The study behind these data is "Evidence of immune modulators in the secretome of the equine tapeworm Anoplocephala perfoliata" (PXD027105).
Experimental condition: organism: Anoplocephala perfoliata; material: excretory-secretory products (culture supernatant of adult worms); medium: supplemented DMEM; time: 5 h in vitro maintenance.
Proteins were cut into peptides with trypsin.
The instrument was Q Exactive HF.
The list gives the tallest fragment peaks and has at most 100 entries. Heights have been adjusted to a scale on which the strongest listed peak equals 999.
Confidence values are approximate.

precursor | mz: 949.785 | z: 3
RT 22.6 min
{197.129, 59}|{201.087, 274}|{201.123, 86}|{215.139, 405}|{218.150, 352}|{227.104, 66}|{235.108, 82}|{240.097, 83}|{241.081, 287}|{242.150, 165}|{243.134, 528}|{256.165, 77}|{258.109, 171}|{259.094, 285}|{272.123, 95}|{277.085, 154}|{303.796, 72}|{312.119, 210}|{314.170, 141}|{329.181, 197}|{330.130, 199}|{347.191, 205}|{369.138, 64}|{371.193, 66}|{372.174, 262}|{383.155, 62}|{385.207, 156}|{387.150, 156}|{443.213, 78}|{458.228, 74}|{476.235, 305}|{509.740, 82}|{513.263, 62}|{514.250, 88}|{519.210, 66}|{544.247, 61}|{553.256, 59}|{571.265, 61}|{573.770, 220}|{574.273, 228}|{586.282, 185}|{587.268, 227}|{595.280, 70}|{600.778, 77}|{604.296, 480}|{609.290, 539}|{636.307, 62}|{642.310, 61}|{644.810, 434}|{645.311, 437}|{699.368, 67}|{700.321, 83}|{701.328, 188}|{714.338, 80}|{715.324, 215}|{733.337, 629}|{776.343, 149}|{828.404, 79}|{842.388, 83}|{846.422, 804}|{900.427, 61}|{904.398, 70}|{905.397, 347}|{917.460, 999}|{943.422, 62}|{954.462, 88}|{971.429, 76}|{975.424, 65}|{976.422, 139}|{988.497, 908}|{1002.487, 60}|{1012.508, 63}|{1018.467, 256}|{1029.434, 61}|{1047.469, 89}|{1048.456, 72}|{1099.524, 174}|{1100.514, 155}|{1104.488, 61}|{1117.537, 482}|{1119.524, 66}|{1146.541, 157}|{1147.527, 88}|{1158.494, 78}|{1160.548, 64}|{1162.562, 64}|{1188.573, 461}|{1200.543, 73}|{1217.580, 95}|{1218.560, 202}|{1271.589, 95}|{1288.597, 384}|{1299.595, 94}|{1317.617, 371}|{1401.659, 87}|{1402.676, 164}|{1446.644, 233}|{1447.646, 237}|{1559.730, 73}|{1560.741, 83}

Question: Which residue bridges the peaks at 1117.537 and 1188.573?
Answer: Gap 71.036: alanine (A), residue mass 71.037.

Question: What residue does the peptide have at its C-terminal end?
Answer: K (lysine).

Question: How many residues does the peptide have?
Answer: 25 residues.

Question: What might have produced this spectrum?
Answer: {"LEM[+15.9949]EKEELQAALEEAEAALEQEEAK": "very high"}

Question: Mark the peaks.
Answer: [(201.087, "internal-EA"), (201.123, "y2-NH3"), (215.139, "a2"), (218.150, "y2"), (240.097, "internal-EQ-H2O"), (241.081, "internal-EE-H2O"), (242.150, "internal-LQ"), (243.134, "b2"), (256.165, "internal-AAL"), (258.109, "internal-EQ"), (259.094, "internal-EE"), (272.123, "internal-AEA"), (277.085, "internal-EM[+15.9949]"), (312.119, "internal-EEA-H2O"), (314.170, "internal-ALE"), (329.181, "y3-H2O"), (330.130, "internal-EEA"), (347.191, "y3"), (369.138, "internal-EQE-H2O"), (371.193, "internal-ELQ"), (372.174, "internal-EEL"), (385.207, "internal-AALE"), (387.150, "internal-EQE"), (443.213, "internal-ALEE"), (458.228, "y4-H2O"), (476.235, "y4"), (509.740, "b8²⁺"), (519.210, "b4"), (573.770, "b9²⁺"), (574.273, "b9²⁺ iso1"), (586.282, "y5-H2O"), (587.268, "y5-NH3"), (600.778, "b10-NH3²⁺"), (604.296, "y5"), (609.290, "b10²⁺"), (636.307, "b11-NH3²⁺"), (644.810, "b11²⁺"), (645.311, "b11²⁺ iso1"), (715.324, "y6-H2O"), (733.337, "y6"), (776.343, "b6"), (828.404, "y7-H2O"), (846.422, "y7"), (900.427, "y8-NH3"), (905.397, "b7"), (917.460, "y8"), (988.497, "y9"), (1018.467, "b8"), (1099.524, "y10-H2O"), (1100.514, "y10-NH3"), (1117.537, "y10"), (1146.541, "b9"), (1188.573, "y11"), (1200.543, "b10-NH3"), (1217.580, "b10"), (1271.589, "b11-NH3"), (1288.597, "b11"), (1299.595, "y12-H2O"), (1317.617, "y12"), (1446.644, "y13"), (1447.646, "y13 iso1"), (1559.730, "y14"), (1560.741, "y14 iso1")]

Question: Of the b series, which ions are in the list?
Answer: b2, b4, b6, b7, b8, b9, b10 and b11.

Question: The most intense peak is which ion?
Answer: The ion at m/z 917.460 is y8, corresponding to the last 8 residues (ALEQEEAK), charge 1+.

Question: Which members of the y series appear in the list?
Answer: y2, y3, y4, y5, y6, y7, y8, y9, y10, y11, y12, y13 and y14.